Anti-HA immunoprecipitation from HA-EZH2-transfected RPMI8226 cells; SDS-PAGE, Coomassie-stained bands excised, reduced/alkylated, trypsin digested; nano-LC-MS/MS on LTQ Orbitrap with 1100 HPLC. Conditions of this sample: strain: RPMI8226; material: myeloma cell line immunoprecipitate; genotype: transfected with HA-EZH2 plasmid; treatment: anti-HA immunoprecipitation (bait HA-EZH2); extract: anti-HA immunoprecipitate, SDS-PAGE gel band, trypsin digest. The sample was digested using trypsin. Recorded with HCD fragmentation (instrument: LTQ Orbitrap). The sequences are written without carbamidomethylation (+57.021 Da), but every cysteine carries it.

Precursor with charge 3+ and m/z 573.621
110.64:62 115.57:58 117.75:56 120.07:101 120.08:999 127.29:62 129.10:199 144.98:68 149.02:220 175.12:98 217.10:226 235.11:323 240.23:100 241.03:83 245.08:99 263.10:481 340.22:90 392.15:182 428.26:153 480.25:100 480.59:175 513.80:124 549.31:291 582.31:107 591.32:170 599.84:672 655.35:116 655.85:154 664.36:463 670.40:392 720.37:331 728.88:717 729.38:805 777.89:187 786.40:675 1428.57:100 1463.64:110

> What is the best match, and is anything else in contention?
FDEETANNKGGKGPVR (confident)

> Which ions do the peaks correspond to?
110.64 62 none
115.57 58 none
117.75 56 none
120.07 101 none
120.08 999 F immonium
127.29 62 none
129.10 199 none
144.98 68 none
149.02 220 none
175.12 98 y1
217.10 226 none
235.11 323 a2
240.23 100 none
241.03 83 none
245.08 99 int. DE
263.10 481 b2
340.22 90 none
392.15 182 b3
428.26 153 y4
480.25 100 none
480.59 175 none
513.80 124 y10^2
549.31 291 y11^2
582.31 107 none
591.32 170 y12-NH3^2
599.84 672 y12^2
655.35 116 y13-H2O^2
655.85 154 y13-NH3^2
664.36 463 y13^2
670.40 392 y7
720.37 331 y14-NH3^2
728.88 717 y14^2
729.38 805 y14^2 M+1
777.89 187 y15-NH3^2
786.40 675 y15^2
1428.57 100 none
1463.64 110 none

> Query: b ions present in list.
b2 and b3.

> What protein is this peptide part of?
Tropomodulin-2 (TMOD2, Q9NZR1), residues 149 to 164.

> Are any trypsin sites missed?
2 missed, following K9 and K12.